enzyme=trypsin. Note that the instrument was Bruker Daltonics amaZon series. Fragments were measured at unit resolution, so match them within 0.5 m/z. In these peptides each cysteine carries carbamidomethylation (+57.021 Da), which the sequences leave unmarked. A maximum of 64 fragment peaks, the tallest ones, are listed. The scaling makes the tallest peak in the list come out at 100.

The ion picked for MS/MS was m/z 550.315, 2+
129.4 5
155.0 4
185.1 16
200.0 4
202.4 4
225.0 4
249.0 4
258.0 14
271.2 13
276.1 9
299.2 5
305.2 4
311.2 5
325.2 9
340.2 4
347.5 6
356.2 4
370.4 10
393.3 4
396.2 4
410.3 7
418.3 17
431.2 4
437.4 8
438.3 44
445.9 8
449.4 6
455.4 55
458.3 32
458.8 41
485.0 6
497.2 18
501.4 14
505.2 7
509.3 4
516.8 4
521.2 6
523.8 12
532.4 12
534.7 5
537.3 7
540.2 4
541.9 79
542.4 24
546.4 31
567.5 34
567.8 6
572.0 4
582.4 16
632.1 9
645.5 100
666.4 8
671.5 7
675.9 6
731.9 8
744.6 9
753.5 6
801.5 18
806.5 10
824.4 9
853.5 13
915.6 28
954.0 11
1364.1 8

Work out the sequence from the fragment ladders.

The precursor has m/z 550.315 and charge 2+, which gives a neutral mass of 1098.615 Da.

y series from the C-terminal end, starting value H2O + H+ (19.018):
y2 276.1: +257.1 = a gap that fits A + W, or C(+57.02) + P, or E + K/Q, or R + T (order open)
y3 347.5: +71.4 = A
y4 418.3: +70.8 = A
y5 546.4: +128.1 = K/Q
y6 645.5: +99.1 = V
y7 744.6: +99.1 = V
y8 801.5: +56.9 = G
y9 915.6: +114.1 = N
Spacing between the final y ion and MH+: 184.0 = a gap that fits A + L/I, or P + S (order open)

With a proton (1.007) as the starting point, the b ladder from the N-terminus reads:
b2 185.1: +184.1 = a gap that fits A + L/I, or P + S (order open)
b3 299.2: +114.1 = N
b4 356.2: +57.0 = G
b5 455.4: +99.2 = V
b? 753.5: +298.1 = a gap (residues unknown)
From the last b ion to the whole peptide (MH+, less water): 328.1 = a gap (residues unknown)

Putting the steps together: [184.1 Da]NGVV(K/Q)AA[257.1 Da]. This is not a full sequence.

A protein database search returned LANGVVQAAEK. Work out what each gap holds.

184.1 Da is LA, whose residues add up to 184.121.
257.1 Da is EK, whose residues add up to 257.138.
Calculated mass 1098.603 Da; observed 1098.615 Da.

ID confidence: very high
Matched peaks: [(276.1, "y2"), (347.5, "y3"), (418.3, "y4"), (546.4, "y5"), (645.5, "y6"), (744.6, "y7"), (801.5, "y8"), (915.6, "y9"), (458.3, "y9++"), (185.1, "b2"), (299.2, "b3"), (356.2, "b4"), (455.4, "b5"), (753.5, "b8"), (449.4, "y9-H2O++"), (485.0, "y10-H2O++"), (437.4, "b5-H2O"), (438.3, "b5-NH3"), (537.3, "b6-NH3"), (806.5, "b9-H2O"), (271.2, "a3")]